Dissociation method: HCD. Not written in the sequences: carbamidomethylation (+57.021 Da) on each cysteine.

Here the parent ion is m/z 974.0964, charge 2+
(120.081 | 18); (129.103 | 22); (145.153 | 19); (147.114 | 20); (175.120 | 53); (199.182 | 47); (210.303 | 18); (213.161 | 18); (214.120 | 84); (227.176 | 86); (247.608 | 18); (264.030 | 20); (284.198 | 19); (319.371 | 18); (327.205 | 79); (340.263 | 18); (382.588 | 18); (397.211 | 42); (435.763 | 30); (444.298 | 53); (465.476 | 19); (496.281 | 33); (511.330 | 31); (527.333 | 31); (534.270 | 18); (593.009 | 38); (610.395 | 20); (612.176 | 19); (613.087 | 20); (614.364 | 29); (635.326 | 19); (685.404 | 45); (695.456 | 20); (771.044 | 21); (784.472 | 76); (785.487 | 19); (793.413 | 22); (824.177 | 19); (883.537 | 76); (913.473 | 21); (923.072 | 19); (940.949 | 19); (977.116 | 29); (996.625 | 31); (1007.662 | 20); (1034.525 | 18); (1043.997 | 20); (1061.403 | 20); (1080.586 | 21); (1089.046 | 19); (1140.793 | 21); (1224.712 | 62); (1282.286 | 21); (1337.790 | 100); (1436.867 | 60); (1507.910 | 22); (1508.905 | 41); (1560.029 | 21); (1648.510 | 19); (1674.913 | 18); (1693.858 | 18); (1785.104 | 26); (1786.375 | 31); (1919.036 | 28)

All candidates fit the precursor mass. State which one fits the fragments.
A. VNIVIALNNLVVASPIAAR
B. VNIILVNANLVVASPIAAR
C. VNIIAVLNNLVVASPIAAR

VNIIAVLNNLVVASPIAAR, option C. Match counts for b and y ions: 12 for A, 10 for B and 15 for C.

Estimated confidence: firm, 99%
Interpreted peaks: 1337.790 is y13 | 214.120 is b2 | 327.205 is b3 | 784.472 is y8 | 883.537 is y9 | 1224.712 is y12 | 1436.867 is y14 | 175.120 is y1 | 685.404 is y7 | 996.625 is y10 | 527.333 is y5 | 511.330 is b5 | 614.364 is y6 | 1507.910 is y15 | 610.395 is b6 | 284.198 is internal IAV